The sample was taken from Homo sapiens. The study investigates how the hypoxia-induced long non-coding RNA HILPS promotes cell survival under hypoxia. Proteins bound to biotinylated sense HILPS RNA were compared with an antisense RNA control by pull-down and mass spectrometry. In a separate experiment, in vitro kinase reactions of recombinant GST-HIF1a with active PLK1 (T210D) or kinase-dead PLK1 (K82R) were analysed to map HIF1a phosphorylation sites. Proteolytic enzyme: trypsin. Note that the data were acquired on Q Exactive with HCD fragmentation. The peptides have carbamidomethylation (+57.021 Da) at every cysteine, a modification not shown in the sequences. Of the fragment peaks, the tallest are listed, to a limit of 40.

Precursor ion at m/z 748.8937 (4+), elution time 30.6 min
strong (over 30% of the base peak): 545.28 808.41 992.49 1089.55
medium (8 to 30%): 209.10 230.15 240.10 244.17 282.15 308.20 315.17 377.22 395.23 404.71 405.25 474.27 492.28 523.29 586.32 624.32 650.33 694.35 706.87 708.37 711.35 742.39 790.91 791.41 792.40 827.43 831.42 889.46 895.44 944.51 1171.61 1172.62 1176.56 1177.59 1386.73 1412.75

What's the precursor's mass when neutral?
Result 2991.546 Da; calc: (m/z − 1.00728) × 4.

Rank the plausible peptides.
TKQDLKAEEQQLPPPLSPPSPSTPNHR
Chance of being right: 99%

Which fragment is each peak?
624.32	y(5)
711.35	y(6)
808.41	y(7)
404.71	y(7)^2
895.44	y(8)
992.49	y(9)
1089.55	y(10)
545.28	y(10)^2
742.39	y(14)^2
790.91	y(15)^2
230.15	b(2)
586.32	b(5)
1171.61	b(10)
650.33	b(11)^2
1412.75	b(12)
706.87	b(12)^2
282.15	int SPP
308.20	int LPP
395.23	int PPLS
405.25	int LPPP
492.28	int PPPLS
791.41	y(15)^2 M+1

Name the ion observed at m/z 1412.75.
mz=1412.75; ion=b(12); description=the first 12 residues (TKQDLKAEEQQL), charge 1+

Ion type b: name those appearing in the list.
b2, b5, b10, b11 and b12.

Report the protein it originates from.
Myosin phosphatase Rho-interacting protein (MPRIP, Q6WCQ1), residues 273 to 299.

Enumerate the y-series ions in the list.
y5, y6, y7, y8, y9, y10, y14 and y15.